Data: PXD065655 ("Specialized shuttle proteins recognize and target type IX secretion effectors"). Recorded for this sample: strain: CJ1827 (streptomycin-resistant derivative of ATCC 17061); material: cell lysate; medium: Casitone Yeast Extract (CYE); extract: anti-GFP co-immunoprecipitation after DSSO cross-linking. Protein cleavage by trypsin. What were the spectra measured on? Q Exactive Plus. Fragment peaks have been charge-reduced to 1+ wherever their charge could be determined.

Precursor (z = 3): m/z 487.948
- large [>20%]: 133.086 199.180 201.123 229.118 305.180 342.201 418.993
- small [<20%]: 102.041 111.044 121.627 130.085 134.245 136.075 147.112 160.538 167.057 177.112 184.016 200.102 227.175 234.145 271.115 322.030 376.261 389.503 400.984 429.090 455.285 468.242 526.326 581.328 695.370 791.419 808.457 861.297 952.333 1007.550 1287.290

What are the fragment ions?
147.11 y1
234.15 y2
305.18 y3
468.24 y4
581.33 y5
695.37 y6
808.46 y7
1007.55 y9
229.12 b2
342.20 b3
455.29 b4
526.33 b5
130.09 y1-17
201.12 a2
199.18 internal-IL-28
200.10 internal-AQ
227.18 internal-IL
136.08 imm(Y)

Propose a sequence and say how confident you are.
DILIAQLNLYASK
Chance of being right: 0.99